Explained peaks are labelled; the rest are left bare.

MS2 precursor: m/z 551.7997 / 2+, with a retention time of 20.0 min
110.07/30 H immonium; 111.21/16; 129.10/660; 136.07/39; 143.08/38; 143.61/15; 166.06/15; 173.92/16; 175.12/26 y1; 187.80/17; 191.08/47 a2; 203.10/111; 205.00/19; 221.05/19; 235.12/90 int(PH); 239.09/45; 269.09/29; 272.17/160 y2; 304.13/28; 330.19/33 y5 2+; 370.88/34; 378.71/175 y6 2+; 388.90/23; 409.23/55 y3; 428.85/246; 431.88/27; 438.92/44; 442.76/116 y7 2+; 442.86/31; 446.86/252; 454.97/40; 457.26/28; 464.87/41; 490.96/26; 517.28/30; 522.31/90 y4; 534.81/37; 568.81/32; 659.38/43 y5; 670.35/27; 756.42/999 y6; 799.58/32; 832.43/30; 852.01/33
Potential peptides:
* SMKPHLHPR (prob. 0.99)
Modified residues: none | Calculated monoisotopic mass: 1101.5866 Da | Mass error: -1.6 ppm | Cleavages seen: 7 of 8 | Protein: Lysozyme g-like protein 2 (LYG2, Q86SG7) | Residues: 26-34 | Order not shown by the fragments: S1-M2

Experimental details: Source species: Homo sapiens. Fragmentation | HCD.